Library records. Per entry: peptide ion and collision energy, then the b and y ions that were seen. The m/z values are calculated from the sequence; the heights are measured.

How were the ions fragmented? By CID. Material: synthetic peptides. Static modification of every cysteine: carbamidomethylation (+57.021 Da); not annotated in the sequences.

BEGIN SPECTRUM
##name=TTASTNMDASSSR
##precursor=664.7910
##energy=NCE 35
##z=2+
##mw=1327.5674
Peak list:
    203.103=6 "b_2"
    262.151=7 "y_2"
    274.140=6 "b_3"
    349.183=28 "y_3"
    361.172=12 "b_4"
    434.185=1 "y_8^2+"
    436.215=47 "y_4"
    462.219=4 "b_5"
    484.709=8 "y_9^2+"
    507.252=37 "y_5"
    563.743=100 "y_11^2+"
    576.262=18 "b_6"
    614.267=4 "y_12^2+"
    622.279=84 "y_6"
    707.303=14 "b_7"
    753.320=54 "y_7"
    822.330=19 "b_8"
    867.362=82 "y_8"
    893.367=11 "b_9"
    968.410=51 "y_9"
    980.399=9 "b_10"
    1055.442=65 "y_10"
    1067.431=9 "b_11"
    1126.479=68 "y_11"
    1154.463=3 "b_12"
END SPECTRUM

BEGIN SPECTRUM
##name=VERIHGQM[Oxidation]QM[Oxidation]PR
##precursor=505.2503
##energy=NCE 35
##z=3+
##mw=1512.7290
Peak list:
    175.119=1 "y_1"
    210.107=1 "y_3^2+"
    229.118=1 "b_2"
    272.172=1 "y_2"
    274.136=1 "y_4^2+"
    318.185=2 "b_5^2+"
    346.696=1 "b_6^2+"
    347.654=1 "y_5^2+"
    385.219=1 "b_3"
    410.725=4 "b_7^2+"
    411.683=2 "y_6^2+"
    419.207=1 "y_3"
    440.194=3 "y_7^2+"
    484.243=100 "b_8^2+"
    498.303=1 "b_4"
    508.724=1 "y_8^2+"
    547.266=2 "y_4"
    548.272=2 "b_9^2+"
    565.266=1 "y_9^2+"
    621.790=2 "b_10^2+"
    635.362=9 "b_5"
    643.316=2 "y_10^2+"
    670.316=1 "b_11^2+"
    692.384=1 "b_6"
    694.301=4 "y_5"
    707.838=1 "y_11^2+"
    820.442=1 "b_7"
    822.360=1 "y_6"
    879.381=1 "y_7"
    967.478=1 "b_8"
    1129.524=1 "y_9"
END SPECTRUM

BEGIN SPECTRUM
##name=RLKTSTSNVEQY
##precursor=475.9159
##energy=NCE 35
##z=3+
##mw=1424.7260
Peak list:
    182.081=12 "y_1"
    250.171=1 "b_4^2+"
    270.192=1 "b_2"
    310.140=6 "y_2"
    344.211=1 "b_6^2+"
    387.727=1 "b_7^2+"
    398.287=1 "b_3"
    439.182=1 "y_3"
    444.749=1 "b_8^2+"
    494.283=15 "b_9^2+"
    499.335=1 "b_4"
    538.251=1 "y_4"
    558.804=34 "b_10^2+"
    586.367=1 "b_5"
    622.833=100 "b_11^2+"
    635.320=1 "y_11^2+"
    652.294=1 "y_5"
    687.415=1 "b_6"
    739.326=1 "y_6"
    774.447=1 "b_7"
    840.373=1 "y_7"
    888.490=1 "b_8"
    987.558=1 "b_9"
    1116.601=1 "b_10"
END SPECTRUM

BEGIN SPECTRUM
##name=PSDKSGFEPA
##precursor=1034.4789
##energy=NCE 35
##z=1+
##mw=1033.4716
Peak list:
    300.119=1 "b_3"
    316.150=1 "y_3"
    428.214=6 "b_4"
    463.219=1 "y_4"
    515.246=2 "b_5"
    520.240=1 "y_5"
    572.267=2 "b_6"
    607.272=1 "y_6"
    719.336=15 "b_7"
    735.367=5 "y_7"
    848.378=100 "b_8"
    850.394=3 "y_8"
    937.426=1 "y_9"
    945.431=7 "b_9"
END SPECTRUM

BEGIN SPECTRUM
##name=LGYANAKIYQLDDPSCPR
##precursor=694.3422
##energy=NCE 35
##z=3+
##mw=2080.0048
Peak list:
    260.121=4 "y_4^2+"
    272.172=16 "y_2"
    308.647=7 "y_5^2+"
    334.176=3 "b_3"
    366.161=7 "y_6^2+"
    405.213=14 "b_4"
    416.240=15 "b_8^2+"
    423.674=7 "y_7^2+"
    432.202=12 "y_3"
    480.216=21 "y_8^2+"
    497.771=13 "b_9^2+"
    519.234=22 "y_4"
    519.256=22 "b_5"
    544.245=18 "y_9^2+"
    561.801=30 "b_10^2+"
    590.293=17 "b_6"
    616.287=100 "y_5"
    618.343=29 "b_11^2+"
    625.777=16 "y_10^2+"
    675.856=92 "b_12^2+"
    682.319=84 "y_11^2+"
    718.388=9 "b_7"
    731.314=53 "y_6"
    733.370=80 "b_13^2+"
    746.367=21 "y_12^2+"
    781.885=18 "y_13^2+"
    781.896=18 "b_14^2+"
    825.412=19 "b_15^2+"
    831.472=21 "b_8"
    838.907=42 "y_14^2+"
    846.341=81 "y_7"
    874.425=47 "y_15^2+"
    905.427=13 "b_16^2+"
    953.954=20 "b_17^2+"
    955.957=36 "y_16^2+"
    959.425=63 "y_8"
    984.468=16 "y_17^2+"
    994.536=28 "b_9"
    1087.484=3 "y_9"
    1122.594=9 "b_10"
    1235.678=3 "b_11"
    1250.547=2 "y_10"
    1350.705=3 "b_12"
    1465.732=2 "b_13"
END SPECTRUM

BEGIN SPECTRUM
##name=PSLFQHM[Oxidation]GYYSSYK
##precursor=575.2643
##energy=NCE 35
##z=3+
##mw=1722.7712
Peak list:
    185.092=7 "b_2"
    199.108=1 "y_3^2+"
    242.624=1 "y_4^2+"
    298.176=4 "b_3"
    310.176=2 "y_2"
    355.685=19 "b_6^2+"
    397.208=4 "y_3"
    429.202=17 "b_7^2+"
    434.198=1 "y_7^2+"
    445.245=4 "b_4"
    457.713=3 "b_8^2+"
    484.240=8 "y_4"
    507.715=11 "y_8^2+"
    539.245=7 "b_9^2+"
    620.776=3 "b_10^2+"
    640.274=3 "y_10^2+"
    647.304=15 "y_5"
    664.292=2 "b_11^2+"
    707.808=2 "b_12^2+"
    710.362=12 "b_6"
    713.808=48 "y_11^2+"
    770.350=97 "y_12^2+"
    789.340=3 "b_13^2+"
    810.367=9 "y_6"
    813.867=100 "y_13^2+"
    857.397=1 "b_7"
    867.388=31 "y_7"
    914.419=1 "b_8"
    1014.424=12 "y_8"
    1077.482=1 "b_9"
    1151.483=2 "y_9"
    1240.546=1 "b_10"
    1279.541=1 "y_10"
    1327.578=1 "b_11"
END SPECTRUM